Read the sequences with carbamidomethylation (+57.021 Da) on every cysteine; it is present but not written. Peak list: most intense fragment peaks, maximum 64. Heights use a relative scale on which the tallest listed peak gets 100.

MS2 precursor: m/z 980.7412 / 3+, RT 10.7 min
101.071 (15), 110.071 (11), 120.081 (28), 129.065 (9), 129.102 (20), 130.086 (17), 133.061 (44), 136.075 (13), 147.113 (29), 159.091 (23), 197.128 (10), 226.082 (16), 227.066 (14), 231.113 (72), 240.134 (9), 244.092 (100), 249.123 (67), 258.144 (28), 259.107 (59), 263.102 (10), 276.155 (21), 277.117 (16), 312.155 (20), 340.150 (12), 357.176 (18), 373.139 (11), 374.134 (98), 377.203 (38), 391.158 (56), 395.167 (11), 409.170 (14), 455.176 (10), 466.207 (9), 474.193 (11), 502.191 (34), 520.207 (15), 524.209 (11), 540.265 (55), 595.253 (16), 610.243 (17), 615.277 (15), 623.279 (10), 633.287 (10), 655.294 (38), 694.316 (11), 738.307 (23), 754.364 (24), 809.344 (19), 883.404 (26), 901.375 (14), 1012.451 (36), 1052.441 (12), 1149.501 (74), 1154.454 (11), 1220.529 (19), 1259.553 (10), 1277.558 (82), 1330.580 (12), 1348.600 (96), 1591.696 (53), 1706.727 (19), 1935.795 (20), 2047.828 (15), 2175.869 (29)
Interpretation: EFDQLDQENDDGWAGAHEEVDYTEK
Match probability: 99%
Modifications: none
Molecular formula: C125H174N32O51
Theoretical neutral mass: 2939.2006 Da
Explained intensity: 78%
Bonds covered: 18 of 24
Measured neutral mass: 2939.202 Da
Order not shown by the fragments: E1-F2, D3-Q4, D6-E8, N9-D10, G12-W13
Fragment ions:
| m/z | ion |
|---|---|
| 101.071 | imm. Q |
| 110.071 | imm. H |
| 120.081 | imm. F |
| 129.065 | AG internal |
| 129.102 | y1-H2O |
| 130.086 | y1-NH3 |
| 136.075 | imm. Y |
| 147.113 | y1 |
| 159.091 | imm. W |
| 244.092 | DQ internal |
| 249.123 | a2 |
| 258.144 | y2-H2O |
| 259.107 | b2-H2O |
| 263.102 | FD internal |
| 276.155 | y2 |
| 277.117 | b2 |
| 357.176 | DQL internal |
| 374.134 | b3-H2O |
| 377.203 | y3 |
| 391.158 | FDQ internal |
| 395.167 | GAHE internal |
| 502.191 | b4-H2O |
| 520.207 | b4 |
| 540.265 | y4 |
| 615.277 | b5-H2O |
| 633.287 | b5 |
| 655.294 | y5 |
| 754.364 | y6 |
| 883.404 | y7 |
| 1012.451 | y8 |
| 1149.501 | y9 |
| 1154.454 | y20^2 |
| 1220.529 | y10 |
| 1259.553 | y11-H2O |
| 1277.558 | y11 |
| 1330.580 | y12-H2O |
| 1348.600 | y12 |
| 1591.696 | y14 |
| 1706.727 | y15 |
| 1935.795 | y17 |
| 2047.828 | y18-NH3 |
| 2175.869 | y19-NH3 |

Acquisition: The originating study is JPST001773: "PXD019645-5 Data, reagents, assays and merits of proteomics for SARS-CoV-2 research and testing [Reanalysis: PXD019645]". Proteins were subjected to digestion with trypsin. These spectra were measured on Orbitrap Fusion Lumos.